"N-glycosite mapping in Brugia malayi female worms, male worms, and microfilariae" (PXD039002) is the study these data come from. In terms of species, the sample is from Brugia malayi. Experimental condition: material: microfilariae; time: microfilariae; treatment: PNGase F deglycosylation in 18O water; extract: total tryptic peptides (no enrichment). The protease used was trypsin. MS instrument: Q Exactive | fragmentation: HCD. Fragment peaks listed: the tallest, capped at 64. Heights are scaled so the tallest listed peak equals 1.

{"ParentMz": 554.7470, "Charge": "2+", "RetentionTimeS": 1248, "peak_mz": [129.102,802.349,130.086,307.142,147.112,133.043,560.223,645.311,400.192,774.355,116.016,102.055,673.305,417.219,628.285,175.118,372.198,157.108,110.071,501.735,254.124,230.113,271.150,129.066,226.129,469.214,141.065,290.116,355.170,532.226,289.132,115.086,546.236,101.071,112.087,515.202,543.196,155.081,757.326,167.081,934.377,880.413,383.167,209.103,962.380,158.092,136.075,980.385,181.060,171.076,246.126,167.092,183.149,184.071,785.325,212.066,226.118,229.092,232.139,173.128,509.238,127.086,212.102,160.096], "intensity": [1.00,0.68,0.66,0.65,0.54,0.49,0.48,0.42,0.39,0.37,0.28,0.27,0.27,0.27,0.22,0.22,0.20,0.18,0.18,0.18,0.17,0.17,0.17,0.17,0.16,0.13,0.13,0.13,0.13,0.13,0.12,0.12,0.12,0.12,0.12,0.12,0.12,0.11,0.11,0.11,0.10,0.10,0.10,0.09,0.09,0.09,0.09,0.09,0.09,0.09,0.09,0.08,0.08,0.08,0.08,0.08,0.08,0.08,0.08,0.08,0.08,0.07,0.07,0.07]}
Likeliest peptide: RNEC(cam)LEC(cam)K
Match probability: 99%
Other possibilities: nothing close
Modified residues: carbamidomethylation on C4 and carbamidomethylation on C7
Elemental formula: C42H73N15O16S2
Monoisotopic mass: 1107.4801 Da
Matched intensity: 62%
Backbone bonds with an ion: 6 of 7
Fragment matches:
- y1, 147.112
- y2, 307.142
- b2, 271.150
- b3, 400.192
- b4, 560.223
- b5, 673.305
- b6, 802.349
- b7, 962.380
- y1-H2O, 129.102
- y1-NH3, 130.086
- y2-H2O, 289.132
- y2-NH3, 290.116
- y7-H2O, 934.377
- b2-NH3, 254.124
- b3-NH3, 383.167
- b4-NH3, 543.196
- b6-NH3, 785.325
- a3, 372.198
- a4, 532.226
- a5, 645.311
- a6, 774.355
- precursor-NH3^2, 546.236
- immonium E, 102.055
- immonium R-NH3, 112.087
- immonium C(cam), 133.043